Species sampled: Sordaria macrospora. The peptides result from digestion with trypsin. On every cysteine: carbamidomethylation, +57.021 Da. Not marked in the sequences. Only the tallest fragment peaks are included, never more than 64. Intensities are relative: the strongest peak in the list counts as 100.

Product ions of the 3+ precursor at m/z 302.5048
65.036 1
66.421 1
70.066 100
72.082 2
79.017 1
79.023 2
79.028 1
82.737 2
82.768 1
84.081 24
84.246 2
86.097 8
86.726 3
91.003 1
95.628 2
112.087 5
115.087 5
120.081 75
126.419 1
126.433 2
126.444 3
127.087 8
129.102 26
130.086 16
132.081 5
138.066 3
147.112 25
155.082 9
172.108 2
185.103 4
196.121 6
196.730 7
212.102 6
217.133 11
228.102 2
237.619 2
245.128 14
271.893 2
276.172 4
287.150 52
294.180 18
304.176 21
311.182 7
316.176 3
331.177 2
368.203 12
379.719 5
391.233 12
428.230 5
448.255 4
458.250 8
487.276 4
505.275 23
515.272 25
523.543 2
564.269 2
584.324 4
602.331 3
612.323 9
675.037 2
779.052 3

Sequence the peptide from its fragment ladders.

Precursor: m/z 302.5048; charge: 3+; neutral mass: 904.493 Da.

Reading from the C-terminal end, the y series starts at water plus a proton (19.018):
y1 147.112: +128.094 = K
y2 294.180: +147.068 = F
y3 391.233: +97.053 = P
y4 448.255: +57.022 = G
y5 505.275: +57.020 = G
y6 602.331: +97.056 = P
The whole peptide (MH+) lies 303.17 above the last y ion, matching possibly F + R (order not shown)

b-ion ladder, read starting at the N-terminus, from a single proton (1.007):
b2 304.176: +303.169 = possibly F + R (order not shown)
b4 458.250: +154.074 = possibly G + P (order not shown)
b5 515.272: +57.022 = G
b6 612.323: +97.051 = P
Going from the last b ion to the whole peptide (MH+ minus water): 275.17 = possibly F + K (order not shown)

Putting the steps together: {303.169}PGGPFK. This is not a full sequence.

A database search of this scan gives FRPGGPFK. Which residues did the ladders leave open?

FR accounts for the 303.169 gap (calc. 303.170).
The whole peptide comes to 904.492 Da, against 904.493 measured.

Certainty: 99%
Ions assigned: 147.11 y(1) | 294.18 y(2) | 391.23 y(3) | 196.12 y(3) 2+ | 448.26 y(4) | 505.28 y(5) | 602.33 y(6) | 379.72 y(7) 2+ | 304.18 b(2) | 458.25 b(4) | 515.27 b(5) | 612.32 b(6) | 129.10 y(1)-H2O | 130.09 y(1)-NH3 | 276.17 y(2)-H2O | 287.15 b(2)-NH3 | 487.28 a(5) | 127.09 internal PG-CO | 155.08 internal PG | 212.10 internal PGG | 217.13 internal PF-CO | 245.13 internal PF | 311.18 internal RPG | 368.20 internal RPGG | 70.07 imm. P | 84.08 imm. K-NH3 | 112.09 imm. R-NH3 | 120.08 imm. F